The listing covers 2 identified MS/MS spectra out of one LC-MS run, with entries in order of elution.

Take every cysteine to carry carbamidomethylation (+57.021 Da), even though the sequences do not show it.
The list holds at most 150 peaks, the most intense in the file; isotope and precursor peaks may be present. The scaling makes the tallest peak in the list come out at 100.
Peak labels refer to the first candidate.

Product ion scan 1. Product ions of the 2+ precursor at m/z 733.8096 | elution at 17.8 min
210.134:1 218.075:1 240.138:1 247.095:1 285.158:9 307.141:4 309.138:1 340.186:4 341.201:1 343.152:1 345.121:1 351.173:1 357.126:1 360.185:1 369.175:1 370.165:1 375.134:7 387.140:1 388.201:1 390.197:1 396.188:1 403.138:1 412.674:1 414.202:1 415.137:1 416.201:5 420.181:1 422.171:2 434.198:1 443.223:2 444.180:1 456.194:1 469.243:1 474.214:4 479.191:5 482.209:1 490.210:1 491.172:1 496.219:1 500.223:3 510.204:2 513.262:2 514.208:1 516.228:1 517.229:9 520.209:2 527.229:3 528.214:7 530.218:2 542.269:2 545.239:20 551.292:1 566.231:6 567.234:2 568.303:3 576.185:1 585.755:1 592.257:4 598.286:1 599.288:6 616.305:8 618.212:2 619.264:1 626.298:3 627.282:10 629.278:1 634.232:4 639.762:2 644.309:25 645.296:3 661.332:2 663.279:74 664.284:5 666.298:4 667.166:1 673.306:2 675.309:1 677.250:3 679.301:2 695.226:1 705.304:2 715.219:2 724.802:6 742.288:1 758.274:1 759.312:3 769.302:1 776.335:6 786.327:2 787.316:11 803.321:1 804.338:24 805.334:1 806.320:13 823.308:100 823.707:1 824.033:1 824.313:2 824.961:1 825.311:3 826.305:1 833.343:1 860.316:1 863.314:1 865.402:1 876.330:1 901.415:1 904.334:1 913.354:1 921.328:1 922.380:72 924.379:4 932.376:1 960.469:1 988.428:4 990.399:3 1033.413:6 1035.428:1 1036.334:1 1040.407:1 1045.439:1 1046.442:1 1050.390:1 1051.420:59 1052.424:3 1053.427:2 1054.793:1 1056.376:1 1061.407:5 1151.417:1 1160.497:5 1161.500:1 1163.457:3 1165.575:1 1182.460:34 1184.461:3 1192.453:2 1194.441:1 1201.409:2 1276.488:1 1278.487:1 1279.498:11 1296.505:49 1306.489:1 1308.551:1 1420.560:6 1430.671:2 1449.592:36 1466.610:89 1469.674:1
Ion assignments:
307.141	y2 +CK
422.171	y3 +D
479.191	y4 +G
566.231	y5 +S
663.279	y6 +P
823.308	y7 +C
922.380	y8 +V
1051.420	y9 +E
1182.460	y10 +M
1296.505	y11 +N
705.304	y12^2 +L
285.158	b3 +GLN
416.201	b4 +M
545.239	b5 +E
644.309	b6 +V
804.338	b7 +C
988.428	b9 +PS
1045.439	b10 +G
1033.413	y9-18
1278.487	y11-18
527.229	b5-18
528.214	b5-17
626.298	b6-18
627.282	b6-17
786.327	b7-18
787.316	b7-17
388.201	a4
724.802	precursor-18^2
1466.610	precursor
345.121	internal-CPS
357.126	internal-NME-18
375.134	internal-NME
567.234	y5+i
664.284	y6+i
805.334	b7+i
824.313	y7+i
1046.442	b10+i
1052.424	y9+i
1053.427	y9+2i
Ranked matches:
#1 GLNMEVCPSGDCK [0.99]

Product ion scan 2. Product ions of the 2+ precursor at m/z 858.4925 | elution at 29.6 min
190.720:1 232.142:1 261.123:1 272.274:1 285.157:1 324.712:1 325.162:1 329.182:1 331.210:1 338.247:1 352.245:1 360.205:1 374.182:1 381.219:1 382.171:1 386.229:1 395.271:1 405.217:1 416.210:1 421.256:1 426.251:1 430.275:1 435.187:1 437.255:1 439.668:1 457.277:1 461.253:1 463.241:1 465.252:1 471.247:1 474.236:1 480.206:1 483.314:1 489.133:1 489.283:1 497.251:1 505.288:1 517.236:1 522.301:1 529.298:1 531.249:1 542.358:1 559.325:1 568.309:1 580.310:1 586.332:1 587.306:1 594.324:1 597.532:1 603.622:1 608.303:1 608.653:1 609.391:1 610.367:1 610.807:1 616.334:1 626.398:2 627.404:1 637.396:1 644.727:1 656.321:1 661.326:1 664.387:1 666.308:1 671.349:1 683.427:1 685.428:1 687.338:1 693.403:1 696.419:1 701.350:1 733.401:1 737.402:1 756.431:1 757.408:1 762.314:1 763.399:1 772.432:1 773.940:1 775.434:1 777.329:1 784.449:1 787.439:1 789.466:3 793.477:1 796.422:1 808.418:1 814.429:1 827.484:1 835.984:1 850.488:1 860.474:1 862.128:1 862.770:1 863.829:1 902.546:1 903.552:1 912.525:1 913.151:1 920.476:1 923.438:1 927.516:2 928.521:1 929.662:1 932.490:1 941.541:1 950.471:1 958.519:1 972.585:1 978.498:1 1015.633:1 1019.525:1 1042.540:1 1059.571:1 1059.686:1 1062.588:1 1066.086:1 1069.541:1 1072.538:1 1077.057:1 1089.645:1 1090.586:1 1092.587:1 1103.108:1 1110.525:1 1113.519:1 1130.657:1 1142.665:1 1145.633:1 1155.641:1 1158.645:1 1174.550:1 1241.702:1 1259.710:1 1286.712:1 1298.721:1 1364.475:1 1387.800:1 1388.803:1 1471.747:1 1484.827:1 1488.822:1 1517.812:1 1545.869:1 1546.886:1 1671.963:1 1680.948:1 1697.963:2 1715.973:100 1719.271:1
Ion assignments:
232.142	y2 +GR
331.210	y3 +V
430.275	y4 +V
626.398	y6 +PV
789.466	y7 +Y
902.546	y8 +I
1015.633	y9 +L
1130.657	y10 +D
1259.710	y11 +E
1387.800	y12 +K
1545.869	y14 +GT
329.182	b4
457.277	b5 +K
701.350	b7 +ED
814.429	b8 +L
927.516	b9 +I
1090.586	b10 +Y
594.324	b11^2 +P
1286.712	b12 +V
1484.827	b14 +VV
772.432	y7-17
1241.702	y11-18
568.309	b6-18
796.422	b8-18
1062.588	a10
1715.973	precursor
627.404	y6+i
903.552	y8+i
928.521	b9+i
1388.803	y12+i
Ranked matches:
#1 GLGTKEDLIYPVVVGR [0.90]

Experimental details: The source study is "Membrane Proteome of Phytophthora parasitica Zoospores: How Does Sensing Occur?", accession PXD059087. This one is from Phytophthora nicotianae. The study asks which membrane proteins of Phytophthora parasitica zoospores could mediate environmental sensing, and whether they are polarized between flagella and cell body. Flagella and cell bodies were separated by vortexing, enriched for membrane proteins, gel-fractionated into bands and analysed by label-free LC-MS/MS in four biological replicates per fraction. Conditions of this sample: material: zoospore flagella membrane fraction; time: zoospore stage; medium: V8 liquid medium, then 2% water agar for 7 days, zoospores released in water; extract: membrane-enriched (Mem-PER), SDS-PAGE gel band in-gel tryptic digest. Proteins were digested with trypsin. The measurements were made on timsTOF Pro.